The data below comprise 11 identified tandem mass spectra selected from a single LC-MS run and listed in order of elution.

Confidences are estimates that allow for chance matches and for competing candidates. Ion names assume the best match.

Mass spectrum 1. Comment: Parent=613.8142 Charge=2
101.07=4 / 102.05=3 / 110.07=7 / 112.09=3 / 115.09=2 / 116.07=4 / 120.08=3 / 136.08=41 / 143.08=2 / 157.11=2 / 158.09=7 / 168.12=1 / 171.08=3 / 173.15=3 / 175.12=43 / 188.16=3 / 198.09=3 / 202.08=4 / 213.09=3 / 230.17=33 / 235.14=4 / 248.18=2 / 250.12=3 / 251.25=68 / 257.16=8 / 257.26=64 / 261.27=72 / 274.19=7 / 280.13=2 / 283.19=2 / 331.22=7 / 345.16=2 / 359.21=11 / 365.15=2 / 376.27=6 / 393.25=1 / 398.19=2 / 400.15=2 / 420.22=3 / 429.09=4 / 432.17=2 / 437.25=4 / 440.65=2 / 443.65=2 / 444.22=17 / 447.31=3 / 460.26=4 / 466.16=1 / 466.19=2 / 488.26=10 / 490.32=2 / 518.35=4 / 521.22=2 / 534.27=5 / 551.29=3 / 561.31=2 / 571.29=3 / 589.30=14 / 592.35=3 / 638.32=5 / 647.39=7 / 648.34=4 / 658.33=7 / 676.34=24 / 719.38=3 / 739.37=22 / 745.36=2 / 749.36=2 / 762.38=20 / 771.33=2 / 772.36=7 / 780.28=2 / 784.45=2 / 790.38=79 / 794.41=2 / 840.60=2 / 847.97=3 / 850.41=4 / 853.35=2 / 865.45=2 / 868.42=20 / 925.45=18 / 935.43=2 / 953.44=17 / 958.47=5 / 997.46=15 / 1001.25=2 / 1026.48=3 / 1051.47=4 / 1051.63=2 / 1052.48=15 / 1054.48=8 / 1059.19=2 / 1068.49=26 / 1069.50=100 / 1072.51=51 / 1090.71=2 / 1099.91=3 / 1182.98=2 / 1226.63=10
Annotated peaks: immonium E = 102.05 | immonium R-17 = 112.09 | immonium Y = 136.08 | y1-18 = 157.11 | y1-17 = 158.09 | y1 = 175.12 | intact tag = 230.17 | y2-17 = 257.16 | y2 = 274.19 | a1 = 331.22 | b1 = 359.21 | int SNY = 365.15 | y3-17 = 420.22 | int ETSN = 432.17 | y3 = 437.25 | a2 = 460.26 | int TSNY = 466.19 | b2 = 488.26 | y4-17 = 534.27 | y4 = 551.29 | a3 = 561.31 | b3-18 = 571.29 | b3 = 589.30 | y5 = 638.32 | a4 = 648.34 | b4-18 = 658.33 | b4 = 676.34 | y6 = 739.37 | a5 = 762.38 | b5-18 = 772.36 | b5 = 790.38 | y7-18 = 850.41 | y7 = 868.42 | a6 = 925.45 | b6-18 = 935.43 | b6 = 953.44
Proposed peptide: [TMT6plex]-EETSNYVR
Match probability: 99%
Modifications: a TMT 6/10/11-plex tag on the N-terminus; Organism: Mytilus galloprovincialis

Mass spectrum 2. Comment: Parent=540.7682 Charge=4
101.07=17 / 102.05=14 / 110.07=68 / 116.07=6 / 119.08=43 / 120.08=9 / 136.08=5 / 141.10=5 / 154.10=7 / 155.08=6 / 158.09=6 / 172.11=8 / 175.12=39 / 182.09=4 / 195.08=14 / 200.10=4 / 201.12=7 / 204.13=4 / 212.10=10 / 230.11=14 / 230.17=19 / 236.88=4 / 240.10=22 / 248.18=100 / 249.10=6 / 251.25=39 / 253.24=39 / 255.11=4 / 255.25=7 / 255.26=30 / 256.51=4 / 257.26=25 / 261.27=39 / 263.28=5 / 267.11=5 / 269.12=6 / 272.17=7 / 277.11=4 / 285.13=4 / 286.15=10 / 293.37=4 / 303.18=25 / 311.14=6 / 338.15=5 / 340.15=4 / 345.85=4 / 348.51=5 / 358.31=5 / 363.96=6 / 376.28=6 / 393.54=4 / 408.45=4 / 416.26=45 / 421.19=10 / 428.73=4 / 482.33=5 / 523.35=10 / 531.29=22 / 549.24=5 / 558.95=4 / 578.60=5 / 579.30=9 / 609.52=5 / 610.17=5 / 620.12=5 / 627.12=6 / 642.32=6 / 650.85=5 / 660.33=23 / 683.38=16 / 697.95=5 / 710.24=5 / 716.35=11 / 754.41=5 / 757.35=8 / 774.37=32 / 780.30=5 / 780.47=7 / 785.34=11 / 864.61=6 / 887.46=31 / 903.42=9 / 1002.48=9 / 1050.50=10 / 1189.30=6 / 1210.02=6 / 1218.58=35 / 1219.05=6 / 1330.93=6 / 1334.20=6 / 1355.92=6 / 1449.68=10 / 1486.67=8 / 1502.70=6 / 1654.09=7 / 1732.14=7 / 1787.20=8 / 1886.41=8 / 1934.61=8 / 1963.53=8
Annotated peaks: immonium Q = 101.07 | immonium E = 102.05 | immonium H = 110.07 | immonium F = 120.08 | y1-17 = 158.09 | y1 = 175.12 | intact tag = 230.17 | y2-17 = 286.15 | y2 = 303.18 | int AEH = 338.15 | y3 = 416.26 | y4 = 531.29 | y5-18 = 642.32 | y5 = 660.33 | y6-17 = 757.35 | y6 = 774.37 | y7 = 887.46 | y8 = 1002.48 | y10-18 = 1218.58 | y12 = 1502.70
Proposed peptide: [TMT6plex]-TQQAEHFSDLNEDIQR
Match probability: 99%
Modifications: a TMT 6/10/11-plex tag on the N-terminus

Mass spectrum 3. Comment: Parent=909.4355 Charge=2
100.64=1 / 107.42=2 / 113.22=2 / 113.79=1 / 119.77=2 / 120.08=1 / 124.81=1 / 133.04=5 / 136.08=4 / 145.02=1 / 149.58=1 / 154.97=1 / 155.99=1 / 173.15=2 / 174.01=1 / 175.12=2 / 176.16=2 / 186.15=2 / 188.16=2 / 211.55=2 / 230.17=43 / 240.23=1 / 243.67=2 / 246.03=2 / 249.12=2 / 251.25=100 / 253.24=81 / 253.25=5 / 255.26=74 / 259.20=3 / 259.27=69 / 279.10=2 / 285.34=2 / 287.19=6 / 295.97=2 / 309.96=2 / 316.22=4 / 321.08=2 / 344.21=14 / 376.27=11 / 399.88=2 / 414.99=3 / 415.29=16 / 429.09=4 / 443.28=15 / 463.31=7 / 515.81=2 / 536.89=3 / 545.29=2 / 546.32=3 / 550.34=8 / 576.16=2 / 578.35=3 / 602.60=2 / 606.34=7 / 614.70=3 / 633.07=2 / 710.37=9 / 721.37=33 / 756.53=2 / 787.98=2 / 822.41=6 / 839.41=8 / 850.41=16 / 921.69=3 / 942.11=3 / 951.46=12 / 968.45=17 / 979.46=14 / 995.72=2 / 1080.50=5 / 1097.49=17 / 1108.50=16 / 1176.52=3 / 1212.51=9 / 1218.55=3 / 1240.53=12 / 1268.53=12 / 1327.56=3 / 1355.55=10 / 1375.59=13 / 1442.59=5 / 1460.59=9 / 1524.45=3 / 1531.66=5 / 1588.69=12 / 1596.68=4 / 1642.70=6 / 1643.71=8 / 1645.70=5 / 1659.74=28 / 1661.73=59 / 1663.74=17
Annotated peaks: immonium C(cam) = 133.04 | immonium Y = 136.08 | intact tag = 230.17 | a1 = 259.20 | b1 = 287.19 | a2 = 316.22 | b2 = 344.21 | y1 = 376.27 | a3 = 415.29 | b3 = 443.28 | y2 = 463.31 | y3 = 550.34 | a4 = 578.35 | b4 = 606.34 | y4 = 710.37 | b5 = 721.37 | a6 = 822.41 | y5 = 839.41 | b6 = 850.41 | a7 = 951.46 | y6 = 968.45 | b7 = 979.46 | y7 = 1097.49 | b8 = 1108.50 | y8 = 1212.51 | a9 = 1240.53 | b9 = 1268.53 | y9 = 1375.59 | b11 = 1442.59
Proposed peptide: [TMT6plex]-GGVYDEEEC[Carbamidomethyl]SSK[TMT6plex]
Match probability: 99%
Modifications: a TMT 6/10/11-plex tag on the N-terminus, carbamidomethylation on C9 and a TMT 6/10/11-plex tag on K12; Organism: Mytilus galloprovincialis

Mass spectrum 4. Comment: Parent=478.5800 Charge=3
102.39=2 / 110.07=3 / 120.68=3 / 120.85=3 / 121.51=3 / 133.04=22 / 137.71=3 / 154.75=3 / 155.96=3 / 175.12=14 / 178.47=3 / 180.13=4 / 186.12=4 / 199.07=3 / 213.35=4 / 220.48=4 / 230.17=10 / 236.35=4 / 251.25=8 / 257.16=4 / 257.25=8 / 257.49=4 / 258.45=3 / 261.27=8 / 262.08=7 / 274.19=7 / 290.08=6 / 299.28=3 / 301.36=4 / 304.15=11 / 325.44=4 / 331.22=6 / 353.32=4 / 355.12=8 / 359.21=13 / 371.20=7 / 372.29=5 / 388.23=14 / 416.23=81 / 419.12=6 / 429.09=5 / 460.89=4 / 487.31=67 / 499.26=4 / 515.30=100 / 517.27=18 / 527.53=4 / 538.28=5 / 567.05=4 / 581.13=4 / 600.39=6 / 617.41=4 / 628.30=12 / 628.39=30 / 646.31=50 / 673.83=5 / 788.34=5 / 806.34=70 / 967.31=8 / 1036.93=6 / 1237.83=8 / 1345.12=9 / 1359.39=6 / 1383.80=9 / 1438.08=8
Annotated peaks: immonium C(cam) = 133.04 | y1 = 175.12 | intact tag = 230.17 | y2-17 = 257.16 | int C[Carbamidomethyl]E-28 = 262.08 | y2 = 274.19 | int C[Carbamidomethyl]E = 290.08 | a1 = 331.22 | b1 = 359.21 | y3-17 = 371.20 | y3 = 388.23 | b2 = 416.23 | int C[Carbamidomethyl]EE = 419.12 | a3 = 487.31 | y4-18 = 499.26 | b3 = 515.30 | y4 = 517.27 | a4 = 600.39 | y5-18 = 628.30 | b4 = 628.39 | y5 = 646.31 | y6-18 = 788.34 | y6 = 806.34
Proposed peptide: [TMT6plex]-EGVLC[Carbamidomethyl]EENVR
Match probability: 99%
Modifications: a TMT 6/10/11-plex tag on the N-terminus and carbamidomethylation on C5; Organism: Mytilus galloprovincialis

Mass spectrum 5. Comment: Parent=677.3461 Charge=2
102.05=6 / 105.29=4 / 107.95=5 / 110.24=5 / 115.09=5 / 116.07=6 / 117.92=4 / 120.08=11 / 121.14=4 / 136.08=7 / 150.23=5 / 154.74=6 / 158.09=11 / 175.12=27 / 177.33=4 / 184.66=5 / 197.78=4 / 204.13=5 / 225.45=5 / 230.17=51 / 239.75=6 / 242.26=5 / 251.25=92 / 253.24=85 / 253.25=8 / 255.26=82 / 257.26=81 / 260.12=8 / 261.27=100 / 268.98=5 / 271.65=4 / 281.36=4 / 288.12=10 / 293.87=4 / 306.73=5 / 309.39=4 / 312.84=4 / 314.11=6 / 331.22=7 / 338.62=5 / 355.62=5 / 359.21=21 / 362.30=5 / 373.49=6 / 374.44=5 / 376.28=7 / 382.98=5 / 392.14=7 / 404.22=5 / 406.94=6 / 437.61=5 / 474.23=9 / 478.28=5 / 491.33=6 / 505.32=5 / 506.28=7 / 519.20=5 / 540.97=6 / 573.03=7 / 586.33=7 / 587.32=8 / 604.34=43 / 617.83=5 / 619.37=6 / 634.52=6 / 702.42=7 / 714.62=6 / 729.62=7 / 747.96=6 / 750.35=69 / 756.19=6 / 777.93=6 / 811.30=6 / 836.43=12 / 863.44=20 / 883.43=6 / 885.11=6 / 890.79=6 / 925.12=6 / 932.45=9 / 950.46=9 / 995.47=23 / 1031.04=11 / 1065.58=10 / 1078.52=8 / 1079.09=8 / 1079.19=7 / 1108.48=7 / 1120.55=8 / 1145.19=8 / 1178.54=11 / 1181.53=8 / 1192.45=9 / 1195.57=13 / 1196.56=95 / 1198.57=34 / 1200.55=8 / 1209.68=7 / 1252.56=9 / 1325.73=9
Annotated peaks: immonium E = 102.05 | immonium F = 120.08 | y1-17 = 158.09 | y1 = 175.12 | intact tag = 230.17 | a1 = 331.22 | b1 = 359.21 | int FED = 392.14 | y3 = 404.22 | y4-17 = 474.23 | a2 = 478.28 | b2 = 506.28 | y5-18 = 586.33 | y5-17 = 587.32 | y5 = 604.34 | b4 = 750.35 | b5 = 863.44 | b6-18 = 932.45 | b6 = 950.46 | y8 = 995.47 | b7 = 1078.52
Proposed peptide: [TMT6plex]-EFEDLSQTR
Match probability: 99%
Modifications: a TMT 6/10/11-plex tag on the N-terminus; Organism: Mytilus galloprovincialis

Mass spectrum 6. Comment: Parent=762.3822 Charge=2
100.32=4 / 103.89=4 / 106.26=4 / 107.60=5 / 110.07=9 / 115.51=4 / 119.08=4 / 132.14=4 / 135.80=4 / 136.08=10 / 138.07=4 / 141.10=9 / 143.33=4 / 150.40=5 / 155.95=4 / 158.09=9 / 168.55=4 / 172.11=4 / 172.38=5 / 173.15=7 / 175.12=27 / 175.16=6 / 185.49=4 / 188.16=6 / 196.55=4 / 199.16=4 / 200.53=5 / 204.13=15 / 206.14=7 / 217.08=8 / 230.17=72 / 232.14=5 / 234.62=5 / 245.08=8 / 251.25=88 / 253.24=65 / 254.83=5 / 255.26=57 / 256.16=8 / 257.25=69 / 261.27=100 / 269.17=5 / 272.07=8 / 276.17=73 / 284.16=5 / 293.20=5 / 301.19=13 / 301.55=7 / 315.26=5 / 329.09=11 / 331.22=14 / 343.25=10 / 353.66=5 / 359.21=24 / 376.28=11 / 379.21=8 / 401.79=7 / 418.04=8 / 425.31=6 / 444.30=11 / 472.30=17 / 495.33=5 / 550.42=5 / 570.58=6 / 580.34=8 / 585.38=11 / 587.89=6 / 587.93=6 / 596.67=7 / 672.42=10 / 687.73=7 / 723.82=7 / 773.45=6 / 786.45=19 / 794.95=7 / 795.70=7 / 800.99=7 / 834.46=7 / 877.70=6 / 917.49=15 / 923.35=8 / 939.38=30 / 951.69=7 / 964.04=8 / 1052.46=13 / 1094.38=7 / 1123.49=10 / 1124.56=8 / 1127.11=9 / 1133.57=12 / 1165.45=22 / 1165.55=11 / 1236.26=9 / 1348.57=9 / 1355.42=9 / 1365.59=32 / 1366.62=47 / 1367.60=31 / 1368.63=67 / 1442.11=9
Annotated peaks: y1-17 = 158.09 | y1 = 175.12 | intact tag = 230.17 | y2 = 276.17 | a1 = 331.22 | b1 = 359.21 | a2 = 444.30 | b2 = 472.30 | b3 = 585.38 | b6 = 786.45 | b7 = 917.49 | y9 = 939.38 | y10 = 1052.46 | b9 = 1133.57 | y11 = 1165.55
Proposed peptide: [TMT6plex]-ELISGGMSEDTR
Match probability: 99%
Modifications: a TMT 6/10/11-plex tag on the N-terminus; Organism: Mytilus galloprovincialis

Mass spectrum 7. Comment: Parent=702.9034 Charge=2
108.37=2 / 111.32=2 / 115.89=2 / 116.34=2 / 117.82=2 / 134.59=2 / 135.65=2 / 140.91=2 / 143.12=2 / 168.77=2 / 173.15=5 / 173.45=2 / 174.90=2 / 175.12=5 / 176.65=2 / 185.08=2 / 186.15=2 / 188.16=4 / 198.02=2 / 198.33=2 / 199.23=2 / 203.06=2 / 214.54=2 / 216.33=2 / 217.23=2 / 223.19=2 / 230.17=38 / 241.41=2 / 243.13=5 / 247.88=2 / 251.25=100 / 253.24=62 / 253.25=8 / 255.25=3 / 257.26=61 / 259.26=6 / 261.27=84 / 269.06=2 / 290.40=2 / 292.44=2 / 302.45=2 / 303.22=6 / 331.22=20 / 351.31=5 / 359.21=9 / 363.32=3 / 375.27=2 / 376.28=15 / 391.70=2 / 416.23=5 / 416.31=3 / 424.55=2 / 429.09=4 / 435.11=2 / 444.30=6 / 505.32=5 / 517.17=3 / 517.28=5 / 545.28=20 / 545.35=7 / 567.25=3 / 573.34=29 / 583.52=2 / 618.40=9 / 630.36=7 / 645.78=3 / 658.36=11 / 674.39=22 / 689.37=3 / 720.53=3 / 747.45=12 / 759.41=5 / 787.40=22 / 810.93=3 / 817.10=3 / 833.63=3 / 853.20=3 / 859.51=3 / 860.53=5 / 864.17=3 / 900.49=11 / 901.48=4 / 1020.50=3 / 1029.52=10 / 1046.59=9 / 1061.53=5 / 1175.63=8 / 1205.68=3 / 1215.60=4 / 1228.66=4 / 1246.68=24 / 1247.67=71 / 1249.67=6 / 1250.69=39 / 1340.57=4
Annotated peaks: intact tag = 230.17 | a1 = 331.22 | b1 = 359.21 | y1 = 376.28 | b2 = 416.23 | y2 = 505.32 | a3 = 517.28 | b3 = 545.28 | y3 = 618.40 | a4 = 630.36 | b4 = 658.36 | y4 = 747.45 | a5 = 759.41 | b5 = 787.40 | y5 = 860.53 | b6 = 900.49 | b7 = 1029.52 | y7 = 1046.59
Proposed peptide: [TMT6plex]-EGEIELEK[TMT6plex]
Match probability: 99%
Modifications: a TMT 6/10/11-plex tag on the N-terminus and a TMT 6/10/11-plex tag on K8; Organism: Mytilus galloprovincialis

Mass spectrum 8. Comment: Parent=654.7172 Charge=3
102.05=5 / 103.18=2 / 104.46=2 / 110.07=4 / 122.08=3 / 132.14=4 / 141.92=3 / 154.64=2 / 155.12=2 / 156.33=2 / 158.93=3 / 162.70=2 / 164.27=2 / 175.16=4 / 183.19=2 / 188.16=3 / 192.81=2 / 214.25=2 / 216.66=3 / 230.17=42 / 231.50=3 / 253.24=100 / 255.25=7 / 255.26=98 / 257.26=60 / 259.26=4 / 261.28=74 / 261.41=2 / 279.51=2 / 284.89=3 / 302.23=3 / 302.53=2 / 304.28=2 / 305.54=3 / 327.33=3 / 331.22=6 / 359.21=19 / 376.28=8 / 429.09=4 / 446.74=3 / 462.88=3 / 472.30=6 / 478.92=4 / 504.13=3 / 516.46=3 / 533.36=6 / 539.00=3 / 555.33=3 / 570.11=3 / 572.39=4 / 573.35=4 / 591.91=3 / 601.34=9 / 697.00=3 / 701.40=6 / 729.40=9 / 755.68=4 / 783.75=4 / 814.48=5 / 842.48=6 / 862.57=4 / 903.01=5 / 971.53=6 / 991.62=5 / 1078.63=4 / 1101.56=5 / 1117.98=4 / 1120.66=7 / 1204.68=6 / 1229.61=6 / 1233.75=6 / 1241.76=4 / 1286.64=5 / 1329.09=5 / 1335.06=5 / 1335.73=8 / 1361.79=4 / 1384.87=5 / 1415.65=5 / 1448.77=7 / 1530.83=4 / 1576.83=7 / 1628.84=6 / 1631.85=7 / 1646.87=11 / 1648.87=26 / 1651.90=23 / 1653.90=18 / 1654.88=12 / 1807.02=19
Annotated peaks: immonium E = 102.05 | intact tag = 230.17 | a1 = 331.22 | b1 = 359.21 | y1 = 376.28 | b2 = 472.30 | a3 = 573.35 | b3 = 601.34 | a4 = 701.40 | b4 = 729.40 | a5 = 814.48 | b5 = 842.48 | y3 = 862.57 | b6 = 971.53 | y4 = 991.62 | y5 = 1120.66 | b8 = 1229.61 | y6 = 1233.75 | y7 = 1361.79
Proposed peptide: [TMT6plex]-EIEQLEEEK[TMT6plex]K[TMT6plex]
Match probability: 90%
Modifications: a TMT 6/10/11-plex tag on the N-terminus, a TMT 6/10/11-plex tag on K9 and a TMT 6/10/11-plex tag on K10; Organism: Mytilus galloprovincialis

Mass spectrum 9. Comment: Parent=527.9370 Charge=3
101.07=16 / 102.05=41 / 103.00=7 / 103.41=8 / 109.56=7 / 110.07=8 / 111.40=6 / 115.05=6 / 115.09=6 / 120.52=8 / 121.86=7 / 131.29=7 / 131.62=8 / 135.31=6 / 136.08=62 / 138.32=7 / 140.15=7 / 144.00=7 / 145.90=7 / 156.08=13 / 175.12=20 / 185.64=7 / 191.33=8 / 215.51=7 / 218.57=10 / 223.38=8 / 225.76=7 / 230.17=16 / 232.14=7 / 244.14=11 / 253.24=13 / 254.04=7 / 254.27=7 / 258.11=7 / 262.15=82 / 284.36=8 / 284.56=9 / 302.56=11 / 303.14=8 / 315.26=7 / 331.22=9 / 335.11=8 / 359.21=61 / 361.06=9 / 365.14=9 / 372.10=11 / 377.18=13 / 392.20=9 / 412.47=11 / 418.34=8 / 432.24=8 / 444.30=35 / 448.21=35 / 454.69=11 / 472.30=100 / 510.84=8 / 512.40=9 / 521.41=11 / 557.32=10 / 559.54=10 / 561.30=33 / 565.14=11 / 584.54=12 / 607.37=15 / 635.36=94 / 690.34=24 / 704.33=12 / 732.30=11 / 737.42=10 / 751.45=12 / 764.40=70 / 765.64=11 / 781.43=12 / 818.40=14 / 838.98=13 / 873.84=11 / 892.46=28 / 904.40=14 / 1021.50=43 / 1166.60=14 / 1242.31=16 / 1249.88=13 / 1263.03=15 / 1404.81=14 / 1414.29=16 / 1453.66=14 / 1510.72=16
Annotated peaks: immonium Q = 101.07 | immonium E = 102.05 | immonium Y = 136.08 | y1 = 175.12 | intact tag = 230.17 | y2-18 = 244.14 | int EQ = 258.11 | y2 = 262.15 | a1 = 331.22 | b1 = 359.21 | y3 = 377.18 | a2 = 444.30 | y4 = 448.21 | b2 = 472.30 | y5 = 561.30 | a3 = 607.37 | b3 = 635.36 | y6 = 690.34 | b4 = 764.40 | y7 = 818.40 | b5 = 892.46 | b6 = 1021.50
Proposed peptide: [TMT6plex]-ELYEQEIADSR
Match probability: 99%
Modifications: a TMT 6/10/11-plex tag on the N-terminus; Organism: Mytilus galloprovincialis

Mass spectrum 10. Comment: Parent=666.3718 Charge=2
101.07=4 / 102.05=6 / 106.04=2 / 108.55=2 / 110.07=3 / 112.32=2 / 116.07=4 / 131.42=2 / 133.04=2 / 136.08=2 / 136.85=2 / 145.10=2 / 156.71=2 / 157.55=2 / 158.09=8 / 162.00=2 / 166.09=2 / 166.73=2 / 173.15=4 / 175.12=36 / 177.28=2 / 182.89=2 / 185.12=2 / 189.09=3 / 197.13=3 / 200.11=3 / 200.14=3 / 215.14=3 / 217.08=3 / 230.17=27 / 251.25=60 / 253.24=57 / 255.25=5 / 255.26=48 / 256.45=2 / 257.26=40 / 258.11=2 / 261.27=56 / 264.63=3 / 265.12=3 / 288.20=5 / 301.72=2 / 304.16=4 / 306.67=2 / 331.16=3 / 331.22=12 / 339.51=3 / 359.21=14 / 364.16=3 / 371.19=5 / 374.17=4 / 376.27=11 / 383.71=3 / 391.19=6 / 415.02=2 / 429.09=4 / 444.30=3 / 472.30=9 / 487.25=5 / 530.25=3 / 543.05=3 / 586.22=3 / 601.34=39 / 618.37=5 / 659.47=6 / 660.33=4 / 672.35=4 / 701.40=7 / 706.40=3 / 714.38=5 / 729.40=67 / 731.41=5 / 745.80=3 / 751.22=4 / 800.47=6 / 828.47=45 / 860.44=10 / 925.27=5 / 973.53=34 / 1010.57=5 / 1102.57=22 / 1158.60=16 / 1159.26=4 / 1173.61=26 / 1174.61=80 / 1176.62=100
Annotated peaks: immonium Q = 101.07 | immonium E = 102.05 | y1-17 = 158.09 | y1 = 175.12 | intact tag = 230.17 | y2 = 304.16 | a1 = 331.22 | b1 = 359.21 | int LEQ = 371.19 | y3-17 = 374.17 | y3 = 391.19 | a2 = 444.30 | b2 = 472.30 | y4-17 = 487.25 | b3 = 601.34 | a4 = 701.40 | y6-17 = 714.38 | b4 = 729.40 | y6 = 731.41 | a5 = 800.47 | b5 = 828.47 | y7 = 860.44 | y8 = 973.53 | b7-18 = 1010.57
Proposed peptide: [TMT6plex]-ELEQVISER
Match probability: 99%
Modifications: a TMT 6/10/11-plex tag on the N-terminus; Organism: Mytilus galloprovincialis

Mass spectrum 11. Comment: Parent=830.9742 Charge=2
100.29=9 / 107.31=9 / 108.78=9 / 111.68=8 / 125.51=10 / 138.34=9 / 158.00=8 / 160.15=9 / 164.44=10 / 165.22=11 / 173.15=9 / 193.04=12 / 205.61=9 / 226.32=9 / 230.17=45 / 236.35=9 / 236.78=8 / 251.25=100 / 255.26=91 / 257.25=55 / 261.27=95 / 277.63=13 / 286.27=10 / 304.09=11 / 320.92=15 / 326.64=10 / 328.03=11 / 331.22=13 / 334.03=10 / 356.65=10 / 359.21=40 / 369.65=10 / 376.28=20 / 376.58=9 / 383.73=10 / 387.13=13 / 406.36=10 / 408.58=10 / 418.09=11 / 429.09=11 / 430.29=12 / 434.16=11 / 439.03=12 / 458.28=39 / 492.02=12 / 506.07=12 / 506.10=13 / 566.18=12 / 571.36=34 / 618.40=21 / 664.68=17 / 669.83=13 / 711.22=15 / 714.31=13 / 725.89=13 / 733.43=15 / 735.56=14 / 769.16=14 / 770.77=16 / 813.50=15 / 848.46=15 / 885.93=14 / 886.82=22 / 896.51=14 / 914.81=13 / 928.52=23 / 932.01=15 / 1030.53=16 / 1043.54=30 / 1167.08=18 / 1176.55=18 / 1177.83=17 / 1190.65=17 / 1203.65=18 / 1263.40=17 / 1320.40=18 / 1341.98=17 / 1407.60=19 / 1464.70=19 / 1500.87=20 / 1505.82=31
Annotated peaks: intact tag = 230.17 | a1 = 331.22 | b1 = 359.21 | y1 = 376.28 | a2 = 430.29 | b2 = 458.28 | b3 = 571.36 | y3 = 618.40 | y4 = 733.43 | b5 = 813.50 | y5 = 848.46 | b6 = 928.52 | b7 = 1043.54 | y8 = 1203.65
Proposed peptide: [TMT6plex]-EVLLEDDLEK[TMT6plex]
Match probability: 99%
Modifications: a TMT 6/10/11-plex tag on the N-terminus and a TMT 6/10/11-plex tag on K10; Organism: Mytilus galloprovincialis

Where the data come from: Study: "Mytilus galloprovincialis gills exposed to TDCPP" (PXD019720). This sample is of Mytilus galloprovincialis origin. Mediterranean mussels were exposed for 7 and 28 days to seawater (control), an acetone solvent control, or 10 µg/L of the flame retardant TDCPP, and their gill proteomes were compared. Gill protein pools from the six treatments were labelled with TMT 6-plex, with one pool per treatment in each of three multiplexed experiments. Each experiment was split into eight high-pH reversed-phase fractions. Recorded for this sample: run type: fraction series; material: gills; mixed conditions: control, solvent control (acetone) and TDCPP 10 µg/L at 7 and 28 days; extract: high pH reversed-phase peptide fraction; fraction: fraction 1. enzyme=trypsin. The mass spectrometer used for acquisition was LTQ Orbitrap Elite.